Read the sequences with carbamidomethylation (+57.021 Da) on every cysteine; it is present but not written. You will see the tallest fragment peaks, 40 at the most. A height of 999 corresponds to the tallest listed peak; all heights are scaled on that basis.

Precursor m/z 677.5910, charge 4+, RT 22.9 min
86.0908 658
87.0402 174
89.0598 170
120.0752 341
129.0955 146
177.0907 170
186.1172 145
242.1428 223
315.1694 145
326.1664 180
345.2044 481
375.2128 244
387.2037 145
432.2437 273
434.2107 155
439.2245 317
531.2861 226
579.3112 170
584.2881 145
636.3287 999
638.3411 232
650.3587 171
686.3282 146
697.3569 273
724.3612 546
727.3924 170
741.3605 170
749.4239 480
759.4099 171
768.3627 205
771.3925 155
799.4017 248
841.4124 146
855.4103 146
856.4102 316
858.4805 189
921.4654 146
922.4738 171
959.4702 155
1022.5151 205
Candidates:
* SPTPPPFMTSTLQQSASSLLGFSPTK: 60%
* another sequence or form: 40%
Peak assignments:
86.0908 658 ?
87.0402 174 ?
89.0598 170 ?
120.0752 341 ?
129.0955 146 ?
177.0907 170 ?
186.1172 145 ?
242.1428 223 ?
315.1694 145 ?
326.1664 180 ?
345.2044 481 ?
375.2128 244 y7++
387.2037 145 ?
432.2437 273 y4+
434.2107 155 ?
439.2245 317 ?
531.2861 226 ?
579.3112 170 y5+
584.2881 145 ?
636.3287 999 y6+
638.3411 232 ?
650.3587 171 ?
686.3282 146 ?
697.3569 273 ?
724.3612 546 b7+
727.3924 170 ?
741.3605 170 ?
749.4239 480 y7+
759.4099 171 ?
768.3627 205 ?
771.3925 155 ?
799.4017 248 ?
841.4124 146 ?
855.4103 146 b8+
856.4102 316 ?
858.4805 189 ?
921.4654 146 ?
922.4738 171 ?
959.4702 155 ?
1022.5151 205 ?

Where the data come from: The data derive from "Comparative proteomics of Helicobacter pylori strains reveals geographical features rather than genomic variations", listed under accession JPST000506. The proteins had been digested by trypsin.